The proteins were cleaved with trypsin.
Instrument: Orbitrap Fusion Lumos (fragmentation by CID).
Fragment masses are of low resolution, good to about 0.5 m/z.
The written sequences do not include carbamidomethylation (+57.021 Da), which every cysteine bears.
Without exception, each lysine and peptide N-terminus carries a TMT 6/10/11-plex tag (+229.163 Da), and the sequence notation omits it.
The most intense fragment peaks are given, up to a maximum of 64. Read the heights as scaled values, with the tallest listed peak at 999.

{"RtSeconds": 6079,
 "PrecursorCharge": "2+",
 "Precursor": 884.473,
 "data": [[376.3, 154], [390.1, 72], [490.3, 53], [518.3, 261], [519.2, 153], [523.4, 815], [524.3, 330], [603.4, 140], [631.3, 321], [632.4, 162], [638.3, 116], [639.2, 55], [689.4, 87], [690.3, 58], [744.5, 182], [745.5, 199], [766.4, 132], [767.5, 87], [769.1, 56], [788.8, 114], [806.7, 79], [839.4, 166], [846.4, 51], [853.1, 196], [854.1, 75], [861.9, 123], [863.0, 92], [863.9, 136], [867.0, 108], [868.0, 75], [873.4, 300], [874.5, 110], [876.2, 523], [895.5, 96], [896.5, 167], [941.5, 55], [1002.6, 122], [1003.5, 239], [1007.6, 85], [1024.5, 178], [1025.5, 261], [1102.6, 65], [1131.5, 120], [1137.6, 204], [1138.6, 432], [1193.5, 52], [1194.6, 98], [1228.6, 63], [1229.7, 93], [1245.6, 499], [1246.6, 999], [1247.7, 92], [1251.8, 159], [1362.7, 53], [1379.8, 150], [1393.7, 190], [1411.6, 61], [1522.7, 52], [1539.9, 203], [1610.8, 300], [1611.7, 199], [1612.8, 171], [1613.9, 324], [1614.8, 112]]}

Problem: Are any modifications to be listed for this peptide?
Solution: No reportable modification.

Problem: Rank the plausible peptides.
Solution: CQILEEQDFK
Probability: 0.99

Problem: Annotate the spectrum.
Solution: 523.4: y2 | 1245.6: b8 | 524.3: y2+i | 631.3: b3 | 873.4: b5 | 518.3: b2 | 1137.6: y7 | 744.5: b4 | 1024.5: y6 | 632.4: b3+i | 376.3: y1 | 603.4: a3 | 766.4: y4 | 1002.6: b6 | 638.3: y3 | 874.5: b5+i | 895.5: y5 | 390.1: b1 | 1102.6: a7 | 1228.6: b8-17 | 639.2: y3+i | 490.3: a2

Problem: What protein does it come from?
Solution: Glomulin (GLMN, Q92990), residues 13 to 22.

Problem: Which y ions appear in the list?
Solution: y1, y2, y3, y4, y5, y6 and y7.

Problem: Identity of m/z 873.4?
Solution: The annotation at m/z 873.4 is b5, which stands for the first 5 residues (CQILE), charge 1+.